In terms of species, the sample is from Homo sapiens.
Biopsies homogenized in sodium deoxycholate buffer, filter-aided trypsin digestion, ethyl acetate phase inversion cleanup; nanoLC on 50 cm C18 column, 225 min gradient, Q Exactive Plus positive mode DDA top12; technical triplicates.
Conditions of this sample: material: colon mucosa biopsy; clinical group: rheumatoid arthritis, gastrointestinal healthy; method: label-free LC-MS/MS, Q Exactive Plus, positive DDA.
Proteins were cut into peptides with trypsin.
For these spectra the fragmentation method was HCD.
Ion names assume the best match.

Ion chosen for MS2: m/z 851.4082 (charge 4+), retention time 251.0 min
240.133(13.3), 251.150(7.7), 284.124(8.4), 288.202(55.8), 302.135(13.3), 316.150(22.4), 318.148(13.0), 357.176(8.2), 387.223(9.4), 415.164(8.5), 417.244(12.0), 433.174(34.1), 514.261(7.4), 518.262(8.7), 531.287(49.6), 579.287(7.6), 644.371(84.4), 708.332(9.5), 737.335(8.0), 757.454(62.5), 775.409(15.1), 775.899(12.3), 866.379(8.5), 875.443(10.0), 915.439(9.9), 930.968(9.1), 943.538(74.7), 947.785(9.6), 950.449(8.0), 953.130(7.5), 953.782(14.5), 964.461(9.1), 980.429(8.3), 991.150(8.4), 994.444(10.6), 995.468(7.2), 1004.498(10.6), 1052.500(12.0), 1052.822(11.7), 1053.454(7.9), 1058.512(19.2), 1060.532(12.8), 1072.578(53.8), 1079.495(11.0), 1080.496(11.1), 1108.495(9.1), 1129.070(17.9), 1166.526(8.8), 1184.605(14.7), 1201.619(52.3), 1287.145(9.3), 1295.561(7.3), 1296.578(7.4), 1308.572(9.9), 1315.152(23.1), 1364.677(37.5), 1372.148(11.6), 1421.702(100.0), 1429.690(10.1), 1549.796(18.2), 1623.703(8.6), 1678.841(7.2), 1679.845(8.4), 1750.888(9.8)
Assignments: 251.15: internal HL, 284.12: internal VSD-H2O, 288.20: y2, 302.14: internal VSD, 316.15: internal SDI, 318.15: b3, 357.18: internal LNE, 415.16: b4-H2O, 417.24: y3, 433.17: b4, 514.26: y4-NH3, 531.29: y4, 644.37: y5, 757.45: y6, 775.41: y12++, 875.44: y14++, 943.54: y7, 953.13: y23+++, 1060.53: y17++, 1072.58: y8, 1129.07: y18++, 1201.62: y9, 1364.68: y10, 1372.15: y22++, 1421.70: y11, 1549.80: y12, 1678.84: y13, 1679.85: y13 M+1
Best match: MVSDINN(deam)GWQHLEQAEKGYEEWLLNEIR
Probability correct: 0.65
Other candidates: MVSDINNGWQ(deam)HLEQAEKGYEEWLLNEIR, 0.20; MVSDIN(deam)NGWQHLEQAEKGYEEWLLNEIR, 0.05; MVSDINNGWQHLEQAEKGYEEWLLNEIR isolated at M+1, 0.05
Protein match: Alpha-actinin-4 (ACTN4, O43707)
Organism: Homo sapiens
Measured neutral mass: 3401.604 Da